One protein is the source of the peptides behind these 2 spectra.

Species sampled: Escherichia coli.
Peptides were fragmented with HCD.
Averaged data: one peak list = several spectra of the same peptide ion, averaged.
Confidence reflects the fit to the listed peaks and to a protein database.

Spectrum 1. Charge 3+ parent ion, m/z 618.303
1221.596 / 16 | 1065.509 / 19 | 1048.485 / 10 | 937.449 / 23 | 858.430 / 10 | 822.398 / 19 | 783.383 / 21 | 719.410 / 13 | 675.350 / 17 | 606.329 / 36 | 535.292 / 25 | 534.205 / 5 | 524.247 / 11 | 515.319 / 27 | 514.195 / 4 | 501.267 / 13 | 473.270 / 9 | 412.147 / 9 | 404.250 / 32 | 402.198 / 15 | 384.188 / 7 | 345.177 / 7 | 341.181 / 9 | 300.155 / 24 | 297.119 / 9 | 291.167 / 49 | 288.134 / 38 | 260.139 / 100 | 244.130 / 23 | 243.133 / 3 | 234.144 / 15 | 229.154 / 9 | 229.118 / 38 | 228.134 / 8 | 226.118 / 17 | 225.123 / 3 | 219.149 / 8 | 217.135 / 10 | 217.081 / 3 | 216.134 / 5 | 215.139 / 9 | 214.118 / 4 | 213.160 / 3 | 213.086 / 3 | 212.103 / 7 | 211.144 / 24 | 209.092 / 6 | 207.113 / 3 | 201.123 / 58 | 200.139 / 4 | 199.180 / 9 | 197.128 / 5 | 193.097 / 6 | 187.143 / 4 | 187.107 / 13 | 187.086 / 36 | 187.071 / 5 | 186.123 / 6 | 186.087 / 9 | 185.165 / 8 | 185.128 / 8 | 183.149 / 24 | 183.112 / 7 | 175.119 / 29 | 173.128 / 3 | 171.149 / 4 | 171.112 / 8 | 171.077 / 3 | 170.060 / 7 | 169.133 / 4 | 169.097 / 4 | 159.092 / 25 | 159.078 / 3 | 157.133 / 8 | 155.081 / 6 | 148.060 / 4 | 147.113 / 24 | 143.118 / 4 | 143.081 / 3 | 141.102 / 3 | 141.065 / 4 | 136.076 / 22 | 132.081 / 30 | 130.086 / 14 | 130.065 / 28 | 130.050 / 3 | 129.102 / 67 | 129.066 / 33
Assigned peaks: {"y1-H2O": 129.10, "y1-NH3": 130.09, "y1": 147.11, "imm(W)": 159.09, "y2-H2O": 216.13, "y2": 234.14, "a2": 260.14, "b2": 288.13, "y3": 291.17, "internal-DLA": 300.16, "internal-TDK": 345.18, "internal-TDKG": 402.20, "y4": 404.25, "y10-H2O++": 524.25, "y5": 535.29, "y6": 606.33, "y13++": 675.35, "y7": 719.41, "y15++": 783.38, "y9": 937.45, "y10-NH3": 1048.49, "y10": 1065.51, "y12": 1221.60}
Candidates:
* TWTDKGVQCDLAMIGSK (near certain, 99%)

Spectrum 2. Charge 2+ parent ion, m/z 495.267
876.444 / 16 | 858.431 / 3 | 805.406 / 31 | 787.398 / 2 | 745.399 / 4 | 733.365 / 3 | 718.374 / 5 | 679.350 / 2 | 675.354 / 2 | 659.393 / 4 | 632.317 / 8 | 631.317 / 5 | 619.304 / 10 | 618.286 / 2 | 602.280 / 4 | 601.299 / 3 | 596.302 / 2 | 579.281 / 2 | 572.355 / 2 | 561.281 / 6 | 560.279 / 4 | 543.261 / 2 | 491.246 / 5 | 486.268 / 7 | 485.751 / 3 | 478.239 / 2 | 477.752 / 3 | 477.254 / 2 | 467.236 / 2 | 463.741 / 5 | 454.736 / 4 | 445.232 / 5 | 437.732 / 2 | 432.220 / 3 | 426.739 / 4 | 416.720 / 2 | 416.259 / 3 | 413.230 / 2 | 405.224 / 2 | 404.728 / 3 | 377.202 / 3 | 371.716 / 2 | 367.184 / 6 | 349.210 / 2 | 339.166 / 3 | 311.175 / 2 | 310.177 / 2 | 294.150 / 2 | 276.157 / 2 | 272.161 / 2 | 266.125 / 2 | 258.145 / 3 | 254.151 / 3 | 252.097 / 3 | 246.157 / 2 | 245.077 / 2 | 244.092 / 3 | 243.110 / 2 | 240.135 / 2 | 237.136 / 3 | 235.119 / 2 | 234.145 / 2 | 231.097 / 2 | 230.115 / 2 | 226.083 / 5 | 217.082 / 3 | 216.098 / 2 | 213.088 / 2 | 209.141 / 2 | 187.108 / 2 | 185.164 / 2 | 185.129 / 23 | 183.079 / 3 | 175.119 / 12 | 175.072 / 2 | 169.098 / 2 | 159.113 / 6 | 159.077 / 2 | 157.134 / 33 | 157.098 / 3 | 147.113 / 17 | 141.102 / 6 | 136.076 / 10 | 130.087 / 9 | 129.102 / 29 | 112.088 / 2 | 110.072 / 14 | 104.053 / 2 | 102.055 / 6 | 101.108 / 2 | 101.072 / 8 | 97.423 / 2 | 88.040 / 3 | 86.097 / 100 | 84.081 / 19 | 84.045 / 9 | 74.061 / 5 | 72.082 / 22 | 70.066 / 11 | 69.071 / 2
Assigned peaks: {"imm(V)": 72.08, "imm(T)": 74.06, "imm(Q-NH3)": 84.05, "imm(K-NH3)": 84.08, "imm(L/I)": 86.10, "imm(Q)": 101.07, "imm(K)": 101.11, "y1-H2O": 129.10, "y1-NH3": 130.09, "y1": 147.11, "a2": 157.13, "internal-AS": 159.08, "internal-SV-CO": 159.11, "internal-SV-H2O": 169.10, "b2": 185.13, "internal-SV": 187.11, "internal-TQ[Deamidated]-H2O": 213.09, "internal-NT": 216.10, "internal-TQ[Deamidated]": 231.10, "internal-QN": 243.11, "b3-H2O": 254.15, "y2-H2O": 258.15, "b3": 272.16, "y2": 276.16, "y3": 377.20, "y4": 491.25, "b6-NH3": 596.30, "y5-H2O": 601.30, "y5-NH3": 602.28, "y5": 619.30, "y6": 718.37, "y7-H2O": 787.40, "y7": 805.41, "y8-H2O": 858.43, "y8": 876.44}
Candidates:
* IASVQNTQ[Deamidated]K (near certain, 99%)

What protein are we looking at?
ATP synthase gamma chain (atpG, P0ABA6).

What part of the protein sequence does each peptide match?
IASVQNTQK (11-19), TWTDKGVQCDLAMIGSK (105-121).

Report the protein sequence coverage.
Coverage: 26 of 287 residues, 9%.